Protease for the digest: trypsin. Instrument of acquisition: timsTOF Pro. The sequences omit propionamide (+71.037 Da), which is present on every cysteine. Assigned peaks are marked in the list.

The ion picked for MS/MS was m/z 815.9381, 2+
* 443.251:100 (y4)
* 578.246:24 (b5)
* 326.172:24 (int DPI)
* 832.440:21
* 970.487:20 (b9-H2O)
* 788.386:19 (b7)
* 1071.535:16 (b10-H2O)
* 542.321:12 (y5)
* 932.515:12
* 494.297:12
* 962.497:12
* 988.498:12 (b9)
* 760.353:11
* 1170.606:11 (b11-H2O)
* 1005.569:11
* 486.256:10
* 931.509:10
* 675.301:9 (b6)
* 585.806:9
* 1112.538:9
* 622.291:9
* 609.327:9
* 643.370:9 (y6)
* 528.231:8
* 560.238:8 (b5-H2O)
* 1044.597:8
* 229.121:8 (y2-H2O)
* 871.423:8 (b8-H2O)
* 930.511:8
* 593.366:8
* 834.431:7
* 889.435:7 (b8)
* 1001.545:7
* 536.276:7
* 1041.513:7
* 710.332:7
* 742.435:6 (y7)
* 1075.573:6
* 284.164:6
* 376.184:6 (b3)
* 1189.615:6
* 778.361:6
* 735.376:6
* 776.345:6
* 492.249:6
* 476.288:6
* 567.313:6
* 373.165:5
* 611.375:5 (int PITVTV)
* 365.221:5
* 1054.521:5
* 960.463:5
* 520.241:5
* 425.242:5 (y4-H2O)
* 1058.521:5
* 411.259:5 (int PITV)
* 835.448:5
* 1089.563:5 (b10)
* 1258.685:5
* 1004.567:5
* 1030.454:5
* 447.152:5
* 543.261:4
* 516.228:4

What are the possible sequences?
LFDSDPITVTVPVEV
Confidence: confident

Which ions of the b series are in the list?
b3, b5, b6, b7, b8, b9 and b10.

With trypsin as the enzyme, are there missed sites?
Count: 0.

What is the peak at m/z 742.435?
m/z 742.435 corresponds to y7, i.e. the last 7 residues (VTVPVEV), charge 1+.